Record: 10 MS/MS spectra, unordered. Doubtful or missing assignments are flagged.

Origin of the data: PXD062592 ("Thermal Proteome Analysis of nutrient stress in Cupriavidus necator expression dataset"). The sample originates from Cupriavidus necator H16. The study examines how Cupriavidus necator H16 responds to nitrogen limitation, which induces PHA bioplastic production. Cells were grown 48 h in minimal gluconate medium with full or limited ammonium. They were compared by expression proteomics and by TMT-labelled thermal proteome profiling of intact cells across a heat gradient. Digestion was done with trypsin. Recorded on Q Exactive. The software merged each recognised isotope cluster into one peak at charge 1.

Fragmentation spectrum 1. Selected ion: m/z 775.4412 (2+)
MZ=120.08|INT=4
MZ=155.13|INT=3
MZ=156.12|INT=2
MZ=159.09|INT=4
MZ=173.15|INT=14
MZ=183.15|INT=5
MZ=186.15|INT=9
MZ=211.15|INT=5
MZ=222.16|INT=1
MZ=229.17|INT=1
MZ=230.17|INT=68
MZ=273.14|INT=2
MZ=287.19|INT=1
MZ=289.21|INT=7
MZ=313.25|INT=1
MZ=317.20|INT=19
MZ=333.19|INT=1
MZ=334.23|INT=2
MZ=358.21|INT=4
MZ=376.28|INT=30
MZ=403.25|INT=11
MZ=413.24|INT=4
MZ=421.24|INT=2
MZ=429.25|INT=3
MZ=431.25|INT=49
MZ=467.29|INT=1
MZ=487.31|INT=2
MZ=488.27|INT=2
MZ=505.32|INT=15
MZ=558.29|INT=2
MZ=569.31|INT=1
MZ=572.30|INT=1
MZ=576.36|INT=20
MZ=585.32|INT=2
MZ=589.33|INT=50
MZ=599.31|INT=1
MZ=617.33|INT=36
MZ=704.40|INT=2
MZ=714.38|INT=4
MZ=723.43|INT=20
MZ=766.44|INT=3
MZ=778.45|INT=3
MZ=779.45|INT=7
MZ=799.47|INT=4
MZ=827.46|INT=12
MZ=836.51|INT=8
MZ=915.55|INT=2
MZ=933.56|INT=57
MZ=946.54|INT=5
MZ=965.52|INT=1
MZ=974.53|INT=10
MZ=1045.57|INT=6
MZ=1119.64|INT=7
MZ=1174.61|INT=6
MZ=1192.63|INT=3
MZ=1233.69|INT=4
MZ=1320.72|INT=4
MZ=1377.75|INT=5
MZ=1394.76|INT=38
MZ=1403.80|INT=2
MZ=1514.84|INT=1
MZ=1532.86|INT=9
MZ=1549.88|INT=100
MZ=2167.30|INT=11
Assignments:
376.28  y1 +K[+229.1629]
505.32  y2 +E
576.36  y3 +A
723.43  y4 +F
836.51  y5 +L
933.56  y6 +P
467.29  y6^2
1119.64  y7 +W
1233.69  y8 +N
317.20  b1 +[+229.1629]-S
431.25  b2 +N
617.33  b3 +W
714.38  b4 +P
827.46  b5 +L
974.53  b6 +F
1045.57  b7 +A
1174.61  b8 +E
487.31  y2-H2O
915.55  y6-H2O
413.24  b2-H2O
599.31  b3-H2O
289.21  a1
403.25  a2
589.33  a3
799.47  a5
946.54  a6
766.44  precursor-H2O^2
1549.88  precursor
183.15  int PL-CO
211.15  int PL
358.21  int PLF
429.25  int PLFA
558.29  int PLFAE
120.08  imm. F
159.09  imm. W
230.17  intact tag
Proposed peptide: [+229.1629]-SNWPLFAEK[+229.1629]
Probability: 0.99
Formula: C68[13C]8H114N14[15N]2O18
Theoretical neutral mass: 1548.8706 Da

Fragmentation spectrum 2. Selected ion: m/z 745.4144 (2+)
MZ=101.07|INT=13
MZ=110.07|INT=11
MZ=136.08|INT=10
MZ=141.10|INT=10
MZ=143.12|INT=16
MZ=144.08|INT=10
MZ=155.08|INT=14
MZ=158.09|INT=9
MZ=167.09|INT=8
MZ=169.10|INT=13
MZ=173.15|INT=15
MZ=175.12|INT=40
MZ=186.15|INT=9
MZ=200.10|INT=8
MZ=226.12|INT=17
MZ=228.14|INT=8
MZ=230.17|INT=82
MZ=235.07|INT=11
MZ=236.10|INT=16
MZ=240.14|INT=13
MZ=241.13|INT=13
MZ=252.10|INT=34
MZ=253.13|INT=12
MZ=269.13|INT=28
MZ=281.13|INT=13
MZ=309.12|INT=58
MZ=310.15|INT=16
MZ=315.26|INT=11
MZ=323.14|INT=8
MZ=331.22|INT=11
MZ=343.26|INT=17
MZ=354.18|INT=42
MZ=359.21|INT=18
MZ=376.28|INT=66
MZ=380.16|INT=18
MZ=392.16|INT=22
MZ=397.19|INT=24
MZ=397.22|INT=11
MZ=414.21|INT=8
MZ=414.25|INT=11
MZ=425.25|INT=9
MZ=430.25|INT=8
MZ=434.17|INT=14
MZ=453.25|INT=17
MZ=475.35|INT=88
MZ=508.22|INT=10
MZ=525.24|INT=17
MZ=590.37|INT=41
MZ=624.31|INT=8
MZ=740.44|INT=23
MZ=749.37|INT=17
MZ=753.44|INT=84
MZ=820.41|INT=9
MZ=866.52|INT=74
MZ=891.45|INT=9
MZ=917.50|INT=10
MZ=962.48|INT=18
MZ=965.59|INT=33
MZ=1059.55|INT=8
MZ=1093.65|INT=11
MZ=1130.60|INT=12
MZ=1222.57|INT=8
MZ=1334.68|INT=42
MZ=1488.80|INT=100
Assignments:
175.12  y1 +R
414.25  y4 +PAA
740.44  y8
1059.55  y11 +GFD
1130.60  y12 +A
359.21  b1 +[+229.1629]-E
430.25  b2 +A
749.37  b5 +GFD
820.41  b6 +A
891.45  b7 +A
962.48  b8 +A
158.09  y1-NH3
397.22  y4-NH3
331.22  a1
1488.80  precursor
230.17  intact tag
Proposed peptide: [+229.1629]-EAGFDAAALPAAR with an M+1 precursor
Probability: 0.80

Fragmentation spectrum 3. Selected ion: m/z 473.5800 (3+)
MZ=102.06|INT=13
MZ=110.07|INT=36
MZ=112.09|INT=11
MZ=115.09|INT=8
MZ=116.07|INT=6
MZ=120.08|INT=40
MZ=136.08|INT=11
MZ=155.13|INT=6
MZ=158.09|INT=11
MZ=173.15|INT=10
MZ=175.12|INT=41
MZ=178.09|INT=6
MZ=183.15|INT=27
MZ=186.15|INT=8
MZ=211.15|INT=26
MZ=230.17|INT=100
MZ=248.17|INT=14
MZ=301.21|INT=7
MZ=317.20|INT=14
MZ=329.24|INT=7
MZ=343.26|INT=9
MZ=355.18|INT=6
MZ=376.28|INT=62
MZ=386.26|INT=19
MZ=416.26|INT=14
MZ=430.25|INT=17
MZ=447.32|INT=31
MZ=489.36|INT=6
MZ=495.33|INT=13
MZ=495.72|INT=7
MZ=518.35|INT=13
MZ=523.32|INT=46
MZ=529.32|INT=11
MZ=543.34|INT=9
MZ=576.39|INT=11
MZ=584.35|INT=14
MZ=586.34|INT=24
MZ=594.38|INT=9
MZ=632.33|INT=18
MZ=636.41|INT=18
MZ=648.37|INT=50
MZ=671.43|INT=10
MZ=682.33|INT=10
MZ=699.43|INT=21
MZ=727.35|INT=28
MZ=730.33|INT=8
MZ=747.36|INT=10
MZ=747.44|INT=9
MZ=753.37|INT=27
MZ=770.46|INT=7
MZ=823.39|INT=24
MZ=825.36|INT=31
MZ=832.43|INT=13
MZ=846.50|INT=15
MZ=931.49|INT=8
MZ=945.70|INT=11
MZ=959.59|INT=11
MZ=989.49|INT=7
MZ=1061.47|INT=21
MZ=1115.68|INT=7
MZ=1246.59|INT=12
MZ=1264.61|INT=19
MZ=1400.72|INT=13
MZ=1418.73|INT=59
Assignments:
376.28  y1 +K[+229.1629]
447.32  y2 +A
594.38  y3 +F
989.49  y6 +IE[+37.9469]D
301.21  b1 +[+229.1629]-A
430.25  b2 +E
543.34  b3 +I
825.36  b5 +E[+37.9469]D
1418.73  precursor
102.06  imm. E
120.08  imm. F
230.17  intact tag
Proposed peptide: [+229.1629]-AEIEDFAK[+229.1629] with a calcium ion in place of two protons (+37.947 Da); the site is not settled
Probability: 0.90

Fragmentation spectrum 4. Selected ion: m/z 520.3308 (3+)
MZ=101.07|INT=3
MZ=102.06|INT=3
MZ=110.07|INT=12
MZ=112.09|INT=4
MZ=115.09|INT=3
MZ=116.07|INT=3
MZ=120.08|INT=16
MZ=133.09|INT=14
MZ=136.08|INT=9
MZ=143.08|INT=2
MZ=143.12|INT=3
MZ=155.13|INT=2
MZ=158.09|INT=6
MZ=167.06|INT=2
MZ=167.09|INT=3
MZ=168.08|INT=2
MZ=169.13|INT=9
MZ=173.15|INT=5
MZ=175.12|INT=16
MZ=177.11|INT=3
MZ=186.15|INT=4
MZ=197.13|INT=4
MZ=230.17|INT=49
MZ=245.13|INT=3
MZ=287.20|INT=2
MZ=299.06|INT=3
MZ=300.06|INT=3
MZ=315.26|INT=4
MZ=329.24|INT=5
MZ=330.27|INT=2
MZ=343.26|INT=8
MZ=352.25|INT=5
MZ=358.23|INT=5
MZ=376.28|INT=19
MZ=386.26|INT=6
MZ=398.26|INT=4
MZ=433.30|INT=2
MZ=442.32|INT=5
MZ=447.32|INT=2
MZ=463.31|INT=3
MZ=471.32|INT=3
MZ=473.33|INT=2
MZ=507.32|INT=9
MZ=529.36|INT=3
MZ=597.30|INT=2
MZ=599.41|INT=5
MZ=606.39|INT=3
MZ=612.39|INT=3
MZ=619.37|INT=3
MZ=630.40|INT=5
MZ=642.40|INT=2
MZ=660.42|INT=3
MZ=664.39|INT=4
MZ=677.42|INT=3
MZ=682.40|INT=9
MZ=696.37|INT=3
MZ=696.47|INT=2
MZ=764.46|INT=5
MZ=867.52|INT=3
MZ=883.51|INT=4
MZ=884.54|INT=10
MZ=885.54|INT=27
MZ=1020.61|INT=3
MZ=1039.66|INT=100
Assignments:
376.28  y1 +K[+229.1629]
507.32  y2 +M
606.39  y3 +V
677.42  y4 +A
764.46  y5 +S
599.41  b4
696.47  b5 +P
101.07  a2
230.17  intact tag
Proposed peptide: GAIK[+229.1629]PVSAVMK[+229.1629]
Probability: 0.90
Formula: C65[13C]8H129N15[15N]2O17S
Theoretical neutral mass: 1557.9682 Da

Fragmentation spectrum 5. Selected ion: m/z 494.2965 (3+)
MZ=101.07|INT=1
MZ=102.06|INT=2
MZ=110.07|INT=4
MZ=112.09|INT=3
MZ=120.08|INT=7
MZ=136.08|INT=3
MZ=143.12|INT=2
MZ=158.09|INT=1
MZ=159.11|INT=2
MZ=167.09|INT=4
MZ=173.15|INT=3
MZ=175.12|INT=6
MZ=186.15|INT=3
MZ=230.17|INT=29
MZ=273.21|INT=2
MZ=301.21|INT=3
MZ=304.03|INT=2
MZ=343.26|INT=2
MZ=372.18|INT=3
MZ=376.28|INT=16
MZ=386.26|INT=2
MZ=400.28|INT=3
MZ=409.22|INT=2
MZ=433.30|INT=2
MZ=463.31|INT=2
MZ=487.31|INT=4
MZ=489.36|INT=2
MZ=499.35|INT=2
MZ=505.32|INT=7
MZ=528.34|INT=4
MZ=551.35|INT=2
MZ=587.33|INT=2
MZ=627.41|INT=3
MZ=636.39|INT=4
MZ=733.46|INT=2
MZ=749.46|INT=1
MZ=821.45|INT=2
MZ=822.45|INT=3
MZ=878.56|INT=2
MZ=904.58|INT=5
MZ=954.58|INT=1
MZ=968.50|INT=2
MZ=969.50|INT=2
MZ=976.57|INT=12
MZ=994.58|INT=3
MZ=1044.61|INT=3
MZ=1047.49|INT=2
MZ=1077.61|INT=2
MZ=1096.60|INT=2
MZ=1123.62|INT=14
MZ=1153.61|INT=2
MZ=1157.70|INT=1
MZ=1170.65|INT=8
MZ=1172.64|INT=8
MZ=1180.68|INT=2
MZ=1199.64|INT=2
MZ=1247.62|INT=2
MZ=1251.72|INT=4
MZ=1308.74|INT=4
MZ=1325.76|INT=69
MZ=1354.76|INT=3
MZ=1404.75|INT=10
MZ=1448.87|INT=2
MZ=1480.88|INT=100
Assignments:
376.28  y1 +K[+229.1629]
505.32  y2 +E
1180.68  y8
301.21  b1 +[+229.1629]-A
400.28  b2 +V
528.34  b3 +Q
627.41  b4 +V
976.57  b7 +IVD[+21.9819]
487.31  y2-H2O
273.21  a1
1480.88  precursor
101.07  imm. Q
102.06  imm. E
230.17  intact tag
Proposed peptide: [+229.1629]-AVQVIVDEK[+229.1629] plus a sodium ion in place of a proton (+21.982 Da), site not determined
Probability: 0.40

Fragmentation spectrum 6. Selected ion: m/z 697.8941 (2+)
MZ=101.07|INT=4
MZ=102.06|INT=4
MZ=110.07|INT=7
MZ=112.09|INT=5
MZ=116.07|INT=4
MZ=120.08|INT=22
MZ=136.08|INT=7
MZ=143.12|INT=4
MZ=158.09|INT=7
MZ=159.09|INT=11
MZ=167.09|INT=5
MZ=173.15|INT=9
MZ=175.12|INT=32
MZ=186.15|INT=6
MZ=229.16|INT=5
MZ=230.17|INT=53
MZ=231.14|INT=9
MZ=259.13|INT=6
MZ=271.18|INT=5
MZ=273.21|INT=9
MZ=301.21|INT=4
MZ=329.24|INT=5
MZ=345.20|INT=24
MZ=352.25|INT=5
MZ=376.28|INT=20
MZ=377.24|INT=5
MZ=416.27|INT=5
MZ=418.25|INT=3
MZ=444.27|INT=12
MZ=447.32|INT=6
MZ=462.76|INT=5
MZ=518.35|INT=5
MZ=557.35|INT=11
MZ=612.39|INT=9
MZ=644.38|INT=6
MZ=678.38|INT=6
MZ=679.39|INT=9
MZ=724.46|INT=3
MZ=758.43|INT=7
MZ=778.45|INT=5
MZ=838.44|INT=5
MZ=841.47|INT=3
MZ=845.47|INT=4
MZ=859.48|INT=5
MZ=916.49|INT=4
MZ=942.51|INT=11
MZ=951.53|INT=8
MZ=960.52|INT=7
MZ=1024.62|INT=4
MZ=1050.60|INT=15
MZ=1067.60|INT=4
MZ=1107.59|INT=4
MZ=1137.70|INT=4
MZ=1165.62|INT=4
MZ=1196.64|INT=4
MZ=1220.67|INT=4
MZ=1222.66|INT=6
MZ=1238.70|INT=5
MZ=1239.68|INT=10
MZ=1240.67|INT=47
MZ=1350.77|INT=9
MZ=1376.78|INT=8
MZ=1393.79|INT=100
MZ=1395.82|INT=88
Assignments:
175.12  y1 +R
838.44  y7
951.53  y8 +L
1050.60  y9 +V
345.20  b1 +[+229.1629]-D
444.27  b2 +V
557.35  b3 +L
644.38  b4 +S
758.43  b5 +N
859.48  b6 +T
960.52  b7 +T
1107.59  b8 +F
1220.67  b9 +L
158.09  y1-NH3
271.18  y2-NH3
418.25  y3-NH3
841.47  b6-H2O
942.51  b7-H2O
416.27  a2
112.09  imm. R-NH3
120.08  imm. F
230.17  intact tag
Proposed peptide: [+229.1629]-DVLSNTTFLR
Probability: 0.99
Formula: C59[13C]4H104N15[15N]O19
Theoretical neutral mass: 1393.7768 Da

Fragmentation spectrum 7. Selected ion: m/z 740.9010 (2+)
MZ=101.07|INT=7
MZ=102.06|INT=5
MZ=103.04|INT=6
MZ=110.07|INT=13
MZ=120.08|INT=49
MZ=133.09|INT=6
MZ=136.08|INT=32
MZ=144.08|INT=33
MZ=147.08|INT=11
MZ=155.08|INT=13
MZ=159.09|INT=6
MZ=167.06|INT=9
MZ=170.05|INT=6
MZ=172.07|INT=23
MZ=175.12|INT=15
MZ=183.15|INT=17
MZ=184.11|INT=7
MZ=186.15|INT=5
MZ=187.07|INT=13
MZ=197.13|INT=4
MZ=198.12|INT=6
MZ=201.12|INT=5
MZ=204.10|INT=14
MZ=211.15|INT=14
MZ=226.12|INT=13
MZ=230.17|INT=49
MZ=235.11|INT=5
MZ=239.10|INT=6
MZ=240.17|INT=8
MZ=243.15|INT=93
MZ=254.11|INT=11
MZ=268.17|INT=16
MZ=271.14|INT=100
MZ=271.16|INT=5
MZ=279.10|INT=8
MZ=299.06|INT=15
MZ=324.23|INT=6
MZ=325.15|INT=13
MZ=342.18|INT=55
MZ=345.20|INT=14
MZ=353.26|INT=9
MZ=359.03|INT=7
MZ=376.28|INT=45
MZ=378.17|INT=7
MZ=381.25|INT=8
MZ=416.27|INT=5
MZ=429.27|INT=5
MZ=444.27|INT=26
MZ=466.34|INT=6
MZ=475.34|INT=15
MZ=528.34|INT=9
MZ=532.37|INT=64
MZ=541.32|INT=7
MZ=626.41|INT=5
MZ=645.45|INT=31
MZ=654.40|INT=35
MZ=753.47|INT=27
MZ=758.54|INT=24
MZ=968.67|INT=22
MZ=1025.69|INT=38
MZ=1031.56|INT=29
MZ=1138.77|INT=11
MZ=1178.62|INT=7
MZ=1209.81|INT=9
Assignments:
147.08  y1 +Q
204.10  y2 +G
345.20  b1 +[+229.1629]-D
444.27  b2 +V
541.32  b3 +P
654.40  b4 +I
753.47  b5 +V
1031.56  b7 +YD
1178.62  b8 +F
187.07  y2-NH3
416.27  a2
626.41  a4
378.17  int VYD
101.07  imm. Q
120.08  imm. F
136.08  imm. Y
230.17  intact tag
Proposed peptide: [+229.1629]-DVPIVYDFVGQ
Probability: 0.99
Formula: C67[13C]4H106N13[15N]O20
Theoretical neutral mass: 1479.7812 Da

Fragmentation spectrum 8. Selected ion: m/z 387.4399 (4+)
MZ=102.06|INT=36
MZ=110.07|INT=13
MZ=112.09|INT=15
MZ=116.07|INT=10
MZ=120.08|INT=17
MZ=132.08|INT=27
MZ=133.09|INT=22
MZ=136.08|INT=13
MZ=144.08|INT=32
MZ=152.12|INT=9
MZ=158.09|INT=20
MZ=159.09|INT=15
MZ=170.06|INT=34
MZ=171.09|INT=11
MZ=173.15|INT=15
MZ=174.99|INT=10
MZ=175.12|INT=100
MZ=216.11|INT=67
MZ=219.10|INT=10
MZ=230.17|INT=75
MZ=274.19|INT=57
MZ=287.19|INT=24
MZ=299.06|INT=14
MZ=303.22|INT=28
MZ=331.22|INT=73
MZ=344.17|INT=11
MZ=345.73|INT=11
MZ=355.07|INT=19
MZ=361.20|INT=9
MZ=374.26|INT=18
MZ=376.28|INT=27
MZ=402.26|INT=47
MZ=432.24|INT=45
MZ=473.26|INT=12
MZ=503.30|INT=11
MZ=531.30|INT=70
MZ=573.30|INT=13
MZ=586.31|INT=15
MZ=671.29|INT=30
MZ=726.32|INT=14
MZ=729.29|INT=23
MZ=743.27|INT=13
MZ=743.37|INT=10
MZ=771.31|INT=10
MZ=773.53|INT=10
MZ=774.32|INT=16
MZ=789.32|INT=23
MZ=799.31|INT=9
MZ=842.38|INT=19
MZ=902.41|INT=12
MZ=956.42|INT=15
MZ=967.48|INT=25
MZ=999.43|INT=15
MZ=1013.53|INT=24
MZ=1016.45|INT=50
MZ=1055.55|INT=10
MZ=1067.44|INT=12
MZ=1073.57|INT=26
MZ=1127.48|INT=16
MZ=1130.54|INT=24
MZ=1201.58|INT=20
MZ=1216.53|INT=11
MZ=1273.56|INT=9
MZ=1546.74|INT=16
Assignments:
175.12  y1 +R
274.19  y2 +V
789.32  y6
902.41  y7 +L
1016.45  y8 +N
1216.53  y10 +AE
331.22  b1 +[+229.1629]-T
402.26  b2 +A
531.30  b3 +E
1273.56  b9
158.09  y1-NH3
771.31  y6-H2O
999.43  y8-NH3
1127.48  y9-H2O
303.22  a1
374.26  a2
503.30  a3
1546.74  precursor
102.06  imm. E
112.09  imm. R-NH3
136.08  imm. Y
230.17  intact tag
Proposed peptide: [+229.1629]-TAENLAQYDVR and a calcium ion in place of two protons (+37.947 Da), position not fixed by the fragments
Probability: 0.90

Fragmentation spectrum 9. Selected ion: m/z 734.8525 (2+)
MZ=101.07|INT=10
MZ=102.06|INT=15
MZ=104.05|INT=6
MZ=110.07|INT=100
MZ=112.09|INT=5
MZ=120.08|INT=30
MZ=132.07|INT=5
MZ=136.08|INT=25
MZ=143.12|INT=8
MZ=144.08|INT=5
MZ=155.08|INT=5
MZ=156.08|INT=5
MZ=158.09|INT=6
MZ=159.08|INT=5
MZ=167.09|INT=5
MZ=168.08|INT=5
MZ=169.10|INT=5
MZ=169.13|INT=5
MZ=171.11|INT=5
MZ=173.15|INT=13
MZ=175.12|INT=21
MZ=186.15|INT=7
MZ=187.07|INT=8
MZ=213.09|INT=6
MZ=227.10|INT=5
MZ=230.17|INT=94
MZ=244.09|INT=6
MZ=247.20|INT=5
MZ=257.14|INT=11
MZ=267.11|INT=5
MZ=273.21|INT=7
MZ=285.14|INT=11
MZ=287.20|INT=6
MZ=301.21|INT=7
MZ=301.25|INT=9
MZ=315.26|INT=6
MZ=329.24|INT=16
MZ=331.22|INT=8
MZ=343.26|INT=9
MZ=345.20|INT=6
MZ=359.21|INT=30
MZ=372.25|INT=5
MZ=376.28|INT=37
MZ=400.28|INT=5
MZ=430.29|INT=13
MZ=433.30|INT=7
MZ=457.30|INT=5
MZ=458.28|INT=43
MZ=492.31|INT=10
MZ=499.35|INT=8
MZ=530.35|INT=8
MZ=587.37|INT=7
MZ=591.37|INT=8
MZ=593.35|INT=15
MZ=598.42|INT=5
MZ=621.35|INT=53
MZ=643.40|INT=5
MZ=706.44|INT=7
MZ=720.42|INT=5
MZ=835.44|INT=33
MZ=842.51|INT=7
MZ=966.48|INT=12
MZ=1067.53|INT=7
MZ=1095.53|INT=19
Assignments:
329.24  b1 +[+229.1629]-V
492.31  b2 +Y
591.37  b3 +V
720.42  b4 +E
835.44  b5 +D
966.48  b6 +M
1095.53  b7 +E
301.25  a1
1067.53  a7
102.06  imm. E
104.05  imm. M
110.07  imm. H
120.08  imm. F
136.08  imm. Y
230.17  intact tag
Proposed peptide: [+229.1629]-VYVEDMEHFA
Probability: 0.70

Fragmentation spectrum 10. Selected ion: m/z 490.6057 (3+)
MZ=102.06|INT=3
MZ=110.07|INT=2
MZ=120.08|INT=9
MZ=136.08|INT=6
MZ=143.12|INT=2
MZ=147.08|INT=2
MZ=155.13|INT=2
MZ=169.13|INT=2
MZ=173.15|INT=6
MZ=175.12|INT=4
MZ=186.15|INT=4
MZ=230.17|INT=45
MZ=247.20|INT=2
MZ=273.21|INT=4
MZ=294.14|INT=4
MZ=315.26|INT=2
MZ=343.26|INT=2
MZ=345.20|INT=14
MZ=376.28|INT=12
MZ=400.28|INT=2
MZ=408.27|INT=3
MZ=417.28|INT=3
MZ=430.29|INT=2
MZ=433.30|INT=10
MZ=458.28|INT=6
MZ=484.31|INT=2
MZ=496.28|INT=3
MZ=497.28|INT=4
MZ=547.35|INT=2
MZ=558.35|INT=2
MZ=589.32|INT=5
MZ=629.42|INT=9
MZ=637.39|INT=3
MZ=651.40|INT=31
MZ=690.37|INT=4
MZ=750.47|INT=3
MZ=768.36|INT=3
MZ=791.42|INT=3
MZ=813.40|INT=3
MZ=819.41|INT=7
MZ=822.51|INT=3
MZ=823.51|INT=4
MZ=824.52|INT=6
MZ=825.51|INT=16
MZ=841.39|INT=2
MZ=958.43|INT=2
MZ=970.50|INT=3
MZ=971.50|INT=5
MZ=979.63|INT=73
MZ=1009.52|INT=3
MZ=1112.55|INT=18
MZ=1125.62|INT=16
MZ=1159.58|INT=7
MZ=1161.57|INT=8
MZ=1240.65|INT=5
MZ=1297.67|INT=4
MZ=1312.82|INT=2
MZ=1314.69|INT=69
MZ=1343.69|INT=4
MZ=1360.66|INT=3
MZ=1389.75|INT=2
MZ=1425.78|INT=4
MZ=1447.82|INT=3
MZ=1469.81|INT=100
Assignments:
376.28  y1 +K[+229.1629]
433.30  y2 +G
629.42  y4 +PV
1125.62  y8
345.20  b1 +[+229.1629]-D
458.28  b2 +L
589.32  b3 +M
690.37  b4 +T
841.39  b5 +E[+21.9819]
430.29  a2
813.40  a5
1469.81  precursor
230.17  intact tag
Proposed peptide: [+229.1629]-DLMTEPVGK[+229.1629] and a sodium ion in place of a proton (+21.982 Da), position not fixed by the fragments
Probability: 0.40